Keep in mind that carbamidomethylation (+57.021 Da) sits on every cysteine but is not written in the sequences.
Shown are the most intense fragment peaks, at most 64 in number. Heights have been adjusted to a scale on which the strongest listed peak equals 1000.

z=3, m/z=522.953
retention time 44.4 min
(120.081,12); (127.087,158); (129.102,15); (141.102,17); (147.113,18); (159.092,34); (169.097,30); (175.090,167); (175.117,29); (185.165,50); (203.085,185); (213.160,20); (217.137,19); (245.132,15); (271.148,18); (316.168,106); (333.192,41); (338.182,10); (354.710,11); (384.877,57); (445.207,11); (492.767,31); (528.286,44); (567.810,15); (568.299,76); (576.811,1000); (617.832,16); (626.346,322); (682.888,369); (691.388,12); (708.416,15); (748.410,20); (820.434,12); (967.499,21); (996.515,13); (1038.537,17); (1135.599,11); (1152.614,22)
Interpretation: AMIVPAFETLRYR - 0.99
Mods: none | Calculated monoisotopic mass: 1565.8388 Da | Share of listed intensity explained: 88% | Order not fixed by the main ion series: F7-E8, T9-R11
Labelled peaks: 120.081 -> imm F; 141.102 -> internal PA-CO; 169.097 -> internal PA; 175.090 -> a(2); 175.117 -> y(1); 185.165 -> internal IV-CO; 203.085 -> b(2); 213.160 -> internal IV; 217.137 -> internal MI-CO; 245.132 -> internal MI; 316.168 -> b(3); 338.182 -> y(2); 354.710 -> y(5)++; 445.207 -> internal PAFE; 492.767 -> y(7)++; 528.286 -> y(8)++; 567.810 -> y(9)-H2O++; 568.299 -> y(9)-NH3++; 576.811 -> y(9)++; 617.832 -> y(10)-NH3++; 626.346 -> y(10)++; 682.888 -> y(11)++; 691.388 -> y(5)-NH3; 708.416 -> y(5); 748.410 -> y(12)++; 820.434 -> y(6)-NH3; 967.499 -> y(7)-NH3; 1038.537 -> y(8)-NH3; 1135.599 -> y(9)-NH3; 1152.614 -> y(9)

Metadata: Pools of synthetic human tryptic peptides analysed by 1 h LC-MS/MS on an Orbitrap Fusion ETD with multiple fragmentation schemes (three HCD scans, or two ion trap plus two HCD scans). Recorded for this sample: run type: standard. Fragmented using HCD. No biological sample was used; the peptides were synthesised.